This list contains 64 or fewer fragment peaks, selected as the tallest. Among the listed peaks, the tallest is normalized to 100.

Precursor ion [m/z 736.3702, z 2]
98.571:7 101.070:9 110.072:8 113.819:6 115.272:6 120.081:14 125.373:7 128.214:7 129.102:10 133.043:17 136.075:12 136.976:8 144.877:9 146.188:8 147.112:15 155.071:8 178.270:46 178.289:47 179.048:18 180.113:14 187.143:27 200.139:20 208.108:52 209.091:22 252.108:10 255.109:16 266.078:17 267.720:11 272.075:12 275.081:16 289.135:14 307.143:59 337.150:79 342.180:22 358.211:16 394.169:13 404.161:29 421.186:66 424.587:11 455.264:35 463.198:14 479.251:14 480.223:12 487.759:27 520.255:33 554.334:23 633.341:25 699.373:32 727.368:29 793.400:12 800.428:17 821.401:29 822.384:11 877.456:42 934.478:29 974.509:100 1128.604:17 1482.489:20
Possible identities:
- QPQGSPPFLVNC[+57.0215]K: 99%
Mods: carbamidomethylation on C12; Formula: C65H102N18O19S; Theoretical neutral mass: 1470.7289 Da; Mass error: -2.1 ppm; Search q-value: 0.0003; Organism: Homo sapiens; Precursor neutral mass: 1470.726 Da; Specificity: one end was not made by the enzyme; Stretches of unproven order: Q1-S5, P7-F8
Ions assigned:
- a1+, 101.070
- Imm-F, 120.081
- y1-H2O+, 129.102
- Imm-C(cam), 133.043
- y1+, 147.112
- b2-H2O+, 208.108
- b2-NH3+, 209.091
- int(NC[+57.0215]), 275.081
- y2-H2O+, 289.135
- y2+, 307.143
- b3-NH3+, 337.150
- int(PPF), 342.180
- int(PFL), 358.211
- b4-NH3+, 394.169
- y3-NH3+, 404.161
- y3+, 421.186
- int(PPFL), 455.264
- y8-NH3++, 479.251
- b5-H2O+, 480.223
- y8++, 487.759
- y4+, 520.255
- int(PPFLV), 554.334
- y5+, 633.341
- precursor-H2O++, 727.368
- b8-H2O+, 821.401
- b8-NH3+, 822.384
- y7+, 877.456
- b9-H2O+, 934.478
- y8+, 974.509

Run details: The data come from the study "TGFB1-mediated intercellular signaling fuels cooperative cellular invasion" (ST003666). organism=Homo sapiens. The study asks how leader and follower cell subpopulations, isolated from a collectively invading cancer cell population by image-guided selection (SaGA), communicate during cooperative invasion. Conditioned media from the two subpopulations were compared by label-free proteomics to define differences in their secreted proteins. Experimental condition: material: conditioned medium; strain: follower subpopulation. Cleaved with trypsin. Fragment spectra were generated by HCD and measured on Thermo Orbitrap Fusion Lumos Tribrid.